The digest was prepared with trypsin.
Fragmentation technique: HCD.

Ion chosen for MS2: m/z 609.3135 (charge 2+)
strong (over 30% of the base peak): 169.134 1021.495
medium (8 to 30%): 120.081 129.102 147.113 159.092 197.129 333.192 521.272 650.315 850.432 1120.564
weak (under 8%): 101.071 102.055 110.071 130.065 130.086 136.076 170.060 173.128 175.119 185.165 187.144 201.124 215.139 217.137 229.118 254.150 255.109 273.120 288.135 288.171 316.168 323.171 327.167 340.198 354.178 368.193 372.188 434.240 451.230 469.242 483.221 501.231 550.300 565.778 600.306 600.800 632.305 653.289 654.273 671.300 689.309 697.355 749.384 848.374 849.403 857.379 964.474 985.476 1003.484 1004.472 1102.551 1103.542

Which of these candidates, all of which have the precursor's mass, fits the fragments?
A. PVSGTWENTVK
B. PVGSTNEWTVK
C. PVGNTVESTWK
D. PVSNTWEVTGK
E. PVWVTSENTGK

The answer is C.

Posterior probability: 99%
Marked peaks:
102.055 immonium E
129.102 y1-H2O
130.086 y1-NH3
147.113 y1
159.092 immonium W
169.134 a2
173.128 int(TV-CO)
197.129 b2
201.124 int(TV)
229.118 int(VE)
254.150 b3
255.109 int(GNT-H2O)
273.120 int(GNT)
288.135 int(TW)
316.168 y2-NH3
333.192 y2
340.198 a4
368.193 b4
372.188 int(VGNT)
434.240 y3
451.230 b5-H2O
469.242 b5
521.272 y4
550.300 b6-H2O
600.306 p-H2O 2+
600.800 p-NH3 2+
632.305 y5-H2O
650.315 y5
697.355 b7
749.384 y6
850.432 y7
964.474 y8
1003.484 y9-H2O
1004.472 y9-NH3
1021.495 y9
1102.551 y10-H2O
1103.542 y10-NH3
1120.564 y10